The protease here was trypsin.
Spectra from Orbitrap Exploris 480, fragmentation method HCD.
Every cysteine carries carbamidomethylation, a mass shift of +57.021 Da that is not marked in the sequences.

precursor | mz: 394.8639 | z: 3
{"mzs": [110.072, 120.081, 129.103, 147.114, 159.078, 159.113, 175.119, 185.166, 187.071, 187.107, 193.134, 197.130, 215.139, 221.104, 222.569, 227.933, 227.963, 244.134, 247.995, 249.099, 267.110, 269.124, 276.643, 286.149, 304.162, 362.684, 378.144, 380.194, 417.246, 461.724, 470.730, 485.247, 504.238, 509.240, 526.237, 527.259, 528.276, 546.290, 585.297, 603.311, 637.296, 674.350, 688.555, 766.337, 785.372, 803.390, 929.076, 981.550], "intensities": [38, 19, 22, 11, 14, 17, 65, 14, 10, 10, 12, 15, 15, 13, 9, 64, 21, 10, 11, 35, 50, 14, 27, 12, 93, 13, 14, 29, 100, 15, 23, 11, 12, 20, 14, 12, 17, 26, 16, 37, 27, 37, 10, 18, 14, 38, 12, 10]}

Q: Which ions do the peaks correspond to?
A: immonium H at 110.072 | int(GE-CO) at 159.078 | y1 at 175.119 | int(GE) at 187.071 | a2 at 215.139 | int(EH-H2O) at 249.099 | int(EH) at 267.110 | y2-H2O at 286.149 | y2 at 304.162 | b3 at 380.194 | y3 at 417.246 | y8-H2O++ at 461.724 | y8++ at 470.730 | b4 at 509.240 | y4-H2O at 528.276 | y4 at 546.290 | y5-H2O at 585.297 | y5 at 603.311 | b6 at 637.296 | y6 at 674.350 | b7 at 766.337 | y7 at 803.390

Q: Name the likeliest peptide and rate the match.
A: LEHEAGEIER - 0.99

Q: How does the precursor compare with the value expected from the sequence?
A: The calculated m/z equals 394.8632; accordingly, the error equals +1.9 ppm.

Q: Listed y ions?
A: y1, y2, y3, y4, y5, y6, y7 and y8.

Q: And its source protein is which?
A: 17beta-estradiol 17-dehydrogenase (LOC110347267, A0AAX6SCH5, Heterocephalus glaber), residues 125 to 134.